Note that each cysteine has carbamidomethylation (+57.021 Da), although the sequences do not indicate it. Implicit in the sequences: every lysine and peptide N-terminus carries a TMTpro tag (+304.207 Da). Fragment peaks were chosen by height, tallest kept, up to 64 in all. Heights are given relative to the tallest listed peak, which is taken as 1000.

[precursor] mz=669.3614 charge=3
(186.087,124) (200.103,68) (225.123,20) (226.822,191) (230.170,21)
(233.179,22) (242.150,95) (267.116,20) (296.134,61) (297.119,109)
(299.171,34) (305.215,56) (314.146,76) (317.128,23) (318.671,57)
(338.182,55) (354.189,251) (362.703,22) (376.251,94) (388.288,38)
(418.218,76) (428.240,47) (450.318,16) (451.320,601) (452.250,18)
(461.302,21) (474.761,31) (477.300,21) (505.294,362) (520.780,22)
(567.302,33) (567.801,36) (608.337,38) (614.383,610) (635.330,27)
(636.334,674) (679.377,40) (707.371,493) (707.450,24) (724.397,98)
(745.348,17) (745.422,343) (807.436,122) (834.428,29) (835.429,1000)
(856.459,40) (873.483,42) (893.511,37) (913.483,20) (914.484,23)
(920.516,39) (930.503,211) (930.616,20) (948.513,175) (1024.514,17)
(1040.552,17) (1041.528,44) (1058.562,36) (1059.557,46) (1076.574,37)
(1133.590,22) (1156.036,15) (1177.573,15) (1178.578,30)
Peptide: AEMAQIQGQMYK, 50%; alternatively AEMAQLQGQMYK, 50%
Assignments, assuming the first: int(QG) = 186.087; int(AQ) = 200.103; int(QI) = 242.150; int(IQG) = 299.171; cleaved tag = 305.215; int(QGQ) = 314.146; int(GQM) = 317.128; b1 = 376.251; y1 = 451.320; a2 = 477.300; b2 = 505.294; a3 = 608.337; y2 = 614.383; b3 = 636.334; a4 = 679.377; b4 = 707.371; y3 = 745.422; a5 = 807.436; b5 = 835.429; y4-NH3 = 856.459; y4 = 873.483; y5-NH3 = 913.483; y5-NH3+i = 914.484; a6 = 920.516; y5 = 930.503; b6 = 948.513; y6-NH3 = 1041.528; y6 = 1058.562; y6+i = 1059.557; b7 = 1076.574; b8 = 1133.590

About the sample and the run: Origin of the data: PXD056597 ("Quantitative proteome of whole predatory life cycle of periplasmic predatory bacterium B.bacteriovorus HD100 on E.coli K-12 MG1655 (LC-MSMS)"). The sample is from Bdellovibrio bacteriovorus HD100. Digestion was done with trypsin. The mass spectrometer used for acquisition was Orbitrap Fusion Lumos.